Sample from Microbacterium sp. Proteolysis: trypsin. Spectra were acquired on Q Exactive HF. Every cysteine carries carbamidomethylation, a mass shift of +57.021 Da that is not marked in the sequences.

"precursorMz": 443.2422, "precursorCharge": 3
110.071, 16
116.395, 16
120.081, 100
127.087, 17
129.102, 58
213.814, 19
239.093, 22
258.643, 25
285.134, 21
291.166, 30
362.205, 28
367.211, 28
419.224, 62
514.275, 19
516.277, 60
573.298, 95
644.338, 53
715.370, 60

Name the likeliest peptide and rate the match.
KTHFVAAGPGAGSK (near certain, 99%)

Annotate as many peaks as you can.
[(291.17, "y3"), (362.21, "y4"), (419.22, "y5"), (516.28, "y6"), (258.64, "y6^2"), (573.30, "y7"), (644.34, "y8"), (715.37, "y9"), (367.21, "b3"), (514.28, "b4"), (129.10, "y1-18"), (285.13, "HF internal"), (110.07, "imm(H)"), (120.08, "imm(F)")]

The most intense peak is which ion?
Assignment for m/z 120.081: imm(F), i.e. the immonium ion of phenylalanine.